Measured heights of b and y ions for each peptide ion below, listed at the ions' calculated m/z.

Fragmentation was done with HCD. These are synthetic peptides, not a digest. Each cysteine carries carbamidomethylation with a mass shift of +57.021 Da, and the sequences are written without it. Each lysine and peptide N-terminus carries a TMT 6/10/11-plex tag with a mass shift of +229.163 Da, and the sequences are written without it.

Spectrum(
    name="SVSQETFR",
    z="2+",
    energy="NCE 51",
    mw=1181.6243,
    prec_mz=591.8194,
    data={175.1190: (100, "y1"), 317.2022: (84, "b1"), 322.1874: (18, "y2"), 384.1878: (2, "y6²⁺"), 416.2707: (62, "b2"), 423.2350: (23, "y3"), 503.3027: (63, "b3"), 552.2776: (4, "y4"), 631.3613: (38, "b4"), 680.3362: (3, "y5"), 760.4039: (15, "b5"), 767.3682: (6, "y6"), 861.4515: (1, "b6"), 866.4366: (2, "y7")}
)

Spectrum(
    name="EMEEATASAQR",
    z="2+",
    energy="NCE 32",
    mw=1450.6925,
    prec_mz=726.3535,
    data={175.1190: (100, "y1"), 303.1775: (9, "y2"), 359.2128: (72, "b1"), 374.2146: (10, "y3"), 461.2467: (12, "y4"), 490.2533: (33, "b2"), 532.2838: (13, "y5"), 619.2959: (50, "b3"), 633.3315: (19, "y6"), 704.3686: (91, "y7"), 748.3385: (59, "b4"), 819.3756: (43, "b5"), 833.4112: (46, "y8"), 920.4233: (44, "b6"), 962.4537: (38, "y9"), 991.4604: (51, "b7"), 1078.4924: (39, "b8"), 1093.4943: (84, "y10"), 1149.5295: (25, "b9"), 1277.5881: (48, "b10")}
)

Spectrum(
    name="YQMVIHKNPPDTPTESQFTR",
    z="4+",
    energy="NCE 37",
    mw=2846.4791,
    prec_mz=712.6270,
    data={175.1190: (22, "y1"), 276.1666: (7, "y2"), 393.2336: (13, "b1"), 423.2350: (12, "y3"), 453.6055: (31, "b7³⁺"), 483.2380: (18, "y8²⁺"), 491.6198: (64, "b8³⁺"), 501.2756: (18, "b6²⁺"), 521.2921: (47, "b2"), 523.9707: (32, "b9³⁺"), 551.2936: (9, "y4"), 594.6639: (42, "b11³⁺"), 638.3256: (42, "y5"), 639.8017: (7, "y11²⁺"), 652.3326: (70, "b3"), 679.9046: (38, "b7²⁺"), 688.3281: (32, "y12²⁺"), 736.9260: (100, "b8²⁺"), 751.4010: (79, "b4"), 767.3682: (37, "y6"), 785.4525: (5, "b9²⁺"), 864.4851: (53, "b5"), 868.4159: (41, "y7"), 891.4923: (20, "b11²⁺"), 923.9785: (7, "y14²⁺"), 942.0161: (4, "b12²⁺"), 965.4687: (58, "y8"), 990.5425: (11, "b13²⁺"), 1001.5440: (5, "b6"), 1066.5164: (24, "y9"), 1181.5433: (9, "y10"), 1278.5961: (15, "y11"), 1375.6488: (10, "y12")}
)

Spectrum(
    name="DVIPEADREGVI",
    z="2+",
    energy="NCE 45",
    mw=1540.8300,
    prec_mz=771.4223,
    data={231.1703: (2, "y2"), 345.1971: (100, "b1"), 444.2656: (42, "b2"), 557.3496: (26, "b3"), 573.3355: (22, "y5"), 688.3624: (1, "y6"), 759.3995: (3, "y7"), 783.4450: (3, "b5"), 969.5090: (2, "b7"), 985.4949: (4, "y9"), 1098.5790: (1, "y10"), 1197.6473: (1, "y11")}
)

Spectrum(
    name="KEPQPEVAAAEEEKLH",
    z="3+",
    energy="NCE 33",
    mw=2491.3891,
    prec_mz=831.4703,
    data={156.0768: (31, "y1"), 269.1608: (6, "y2"), 294.2177: (2, "b1²⁺"), 313.7130: (2, "y3²⁺"), 358.7390: (24, "b2²⁺"), 407.2654: (7, "b3²⁺"), 442.7556: (4, "y5²⁺"), 471.2946: (77, "b4²⁺"), 507.2769: (2, "y6²⁺"), 519.8210: (8, "b5²⁺"), 542.7955: (5, "y7²⁺"), 578.3140: (7, "y8²⁺"), 584.3423: (100, "b6²⁺"), 587.4281: (12, "b1"), 613.8326: (6, "y9²⁺"), 626.4187: (12, "y3"), 633.8765: (70, "b7²⁺"), 663.3668: (4, "y10²⁺"), 669.3951: (74, "b8²⁺"), 704.9136: (42, "b9²⁺"), 716.4707: (22, "b2"), 740.4322: (20, "b10²⁺"), 755.4613: (14, "y4"), 776.4144: (12, "y12²⁺"), 804.9535: (14, "b11²⁺"), 869.4748: (6, "b12²⁺"), 884.5039: (15, "y5"), 888.9701: (2, "y14²⁺"), 933.9961: (5, "b13²⁺"), 941.5820: (27, "b4"), 1013.5465: (17, "y6"), 1084.5836: (20, "y7"), 1112.6250: (10, "b14²⁺"), 1155.6207: (20, "y8"), 1167.6774: (12, "b6"), 1169.1671: (21, "b15²⁺"), 1226.6578: (23, "y9"), 1266.7458: (3, "b7"), 1325.7262: (7, "y10"), 1337.7830: (2, "b8"), 1551.8217: (7, "y12"), 1776.9330: (2, "y14")}
)

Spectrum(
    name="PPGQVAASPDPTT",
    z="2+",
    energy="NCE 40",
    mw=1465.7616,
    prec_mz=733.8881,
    data={120.0655: (3, "y1"), 221.1132: (30, "y2"), 318.1660: (88, "y3"), 327.2230: (8, "b1"), 424.2757: (3, "b2"), 433.1929: (7, "y4"), 481.2972: (16, "b3"), 530.2457: (9, "y5"), 609.3558: (100, "b4"), 617.2777: (4, "y6"), 708.4242: (63, "b5"), 779.4613: (76, "b6"), 850.4984: (50, "b7"), 937.5305: (34, "b8"), 1149.6101: (21, "b10")}
)